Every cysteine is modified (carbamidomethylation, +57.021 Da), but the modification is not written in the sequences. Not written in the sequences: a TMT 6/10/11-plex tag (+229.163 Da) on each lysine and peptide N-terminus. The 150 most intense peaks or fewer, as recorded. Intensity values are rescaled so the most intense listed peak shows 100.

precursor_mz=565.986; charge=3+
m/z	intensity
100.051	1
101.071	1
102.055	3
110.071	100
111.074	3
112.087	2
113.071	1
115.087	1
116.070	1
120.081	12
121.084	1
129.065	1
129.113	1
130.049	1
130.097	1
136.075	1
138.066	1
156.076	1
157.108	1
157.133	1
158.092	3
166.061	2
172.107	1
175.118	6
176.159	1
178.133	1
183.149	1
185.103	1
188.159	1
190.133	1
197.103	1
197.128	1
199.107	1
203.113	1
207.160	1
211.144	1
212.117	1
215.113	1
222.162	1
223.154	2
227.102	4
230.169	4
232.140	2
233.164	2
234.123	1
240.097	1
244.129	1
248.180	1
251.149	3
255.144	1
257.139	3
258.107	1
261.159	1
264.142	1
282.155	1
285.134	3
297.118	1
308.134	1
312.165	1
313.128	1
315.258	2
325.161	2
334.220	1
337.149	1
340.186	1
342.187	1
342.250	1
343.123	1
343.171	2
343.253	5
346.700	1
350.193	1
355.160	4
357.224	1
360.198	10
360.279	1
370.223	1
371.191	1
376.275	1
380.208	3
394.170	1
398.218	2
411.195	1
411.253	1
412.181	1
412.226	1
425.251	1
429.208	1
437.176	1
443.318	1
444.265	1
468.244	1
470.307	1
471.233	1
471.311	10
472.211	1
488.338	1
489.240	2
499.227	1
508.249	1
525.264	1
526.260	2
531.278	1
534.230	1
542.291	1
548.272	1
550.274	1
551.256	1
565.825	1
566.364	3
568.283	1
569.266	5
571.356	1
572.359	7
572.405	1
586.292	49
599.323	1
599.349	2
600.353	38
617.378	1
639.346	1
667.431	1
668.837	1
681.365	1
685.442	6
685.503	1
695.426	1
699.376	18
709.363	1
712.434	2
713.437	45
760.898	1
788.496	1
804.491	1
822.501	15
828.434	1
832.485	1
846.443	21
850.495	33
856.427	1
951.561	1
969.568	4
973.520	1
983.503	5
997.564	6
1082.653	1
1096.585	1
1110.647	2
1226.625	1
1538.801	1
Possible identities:
#1 IQELHFLPEQGR, probability 99%
Theoretical neutral mass: 1694.9307 Da
Bonds covered: 11 of 11
Protein match: Lethal giant larvae homologue 2 domain-containing protein (NEMVEDRAFT_v1g85009, A7RKR7)
Position in protein: 81-92
Observed mass: 1694.936 Da
Annotated peaks:
101.071 immonium Q
102.055 immonium E
110.071 immonium H
111.074 immonium H 13C
112.087 immonium R-NH3
120.081 immonium F
121.084 immonium F 13C
129.113 immonium R
157.108 y1-H2O
158.092 y1-NH3
175.118 y1
183.149 internal LP-CO
199.107 internal PE-CO
211.144 internal LP
215.113 y2-NH3
223.154 internal LH-CO
227.102 internal PE
230.169 intact tag
232.140 y2
233.164 internal FL-CO
240.097 internal QE-H2O
251.149 internal LH
258.107 internal QE
261.159 internal FL
285.134 y5-NH3²⁺
315.258 a1
337.149 internal PEQ-H2O
340.186 internal LPE
342.187 y3-H2O
343.171 y3-NH3
343.253 b1
350.193 y6²⁺
355.160 internal PEQ
360.198 y3
371.191 internal QEL
398.218 internal LHF
412.181 internal PEQG
443.318 a2
468.244 internal LPEQ
471.233 y4-H2O
471.311 b2
472.211 y4-NH3
489.240 y4
508.249 internal QELH
568.283 y5-H2O
569.266 y5-NH3
572.359 a3
586.292 y5
600.353 b3
668.837 y11-NH3²⁺
681.365 y6-H2O
685.442 a4
695.426 b4-H2O
699.376 y6
713.437 b4
822.501 a5
828.434 y7-H2O
832.485 b5-H2O
846.443 y7
850.495 b5
969.568 a6
983.503 y8
997.564 b6
1082.653 a7
1096.585 y9
1110.647 b7

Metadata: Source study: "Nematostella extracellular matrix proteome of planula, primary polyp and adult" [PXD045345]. This one is from Nematostella vectensis. Recorded for this sample: material: decellularized mesoglea (extracellular matrix). Digestion was done with trypsin. What were the spectra measured on? Q Exactive.